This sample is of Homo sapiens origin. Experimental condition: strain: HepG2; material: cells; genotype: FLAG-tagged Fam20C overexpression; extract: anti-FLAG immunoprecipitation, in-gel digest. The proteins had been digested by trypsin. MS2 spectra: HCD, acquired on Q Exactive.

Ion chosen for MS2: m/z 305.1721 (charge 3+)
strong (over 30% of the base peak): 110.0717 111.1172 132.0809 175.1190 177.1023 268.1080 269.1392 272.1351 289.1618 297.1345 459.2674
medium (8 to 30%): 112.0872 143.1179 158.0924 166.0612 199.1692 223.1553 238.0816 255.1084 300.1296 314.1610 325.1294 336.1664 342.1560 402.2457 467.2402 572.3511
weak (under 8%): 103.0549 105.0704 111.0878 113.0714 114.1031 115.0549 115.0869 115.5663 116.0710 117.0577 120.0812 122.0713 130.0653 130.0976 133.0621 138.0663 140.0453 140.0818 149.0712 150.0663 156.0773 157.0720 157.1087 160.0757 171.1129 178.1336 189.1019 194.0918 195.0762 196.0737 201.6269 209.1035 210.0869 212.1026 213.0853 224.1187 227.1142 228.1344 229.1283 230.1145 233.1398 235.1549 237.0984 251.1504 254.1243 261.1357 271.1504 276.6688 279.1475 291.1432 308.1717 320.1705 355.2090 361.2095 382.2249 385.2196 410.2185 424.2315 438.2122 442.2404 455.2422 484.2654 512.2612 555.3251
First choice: (cam)-FHIGINR
Reliability: 0.60
Other contenders: FH(cam)IGINR (confidence 0.15); (cam)-FHLGINR (confidence 0.10)
Neutral mass: 912.494 Da
Interpreted peaks for the first candidate: 175.12 y1 +R, 289.16 y2 +N, 402.25 y3 +I, 201.63 y3^2, 459.27 y4 +G, 572.35 y5 +I, 355.21 y6^2 +H, 342.16 b2 +(cam)-FH, 455.24 b3 +I, 512.26 b4 +G, 157.11 y1-H2O, 158.09 y1-NH3, 271.15 y2-H2O, 272.14 y2-NH3, 385.22 y3-NH3, 442.24 y4-NH3, 555.33 y5-NH3, 177.10 a1, 314.16 a2, 484.27 a4, 143.12 int(IG-CO), 171.11 int(IG), 223.16 int(HI-CO), 228.13 int(IN), 251.15 int(HI), 308.17 int(HIG), 110.07 immonium H, 112.09 immonium R-NH3, 120.08 immonium F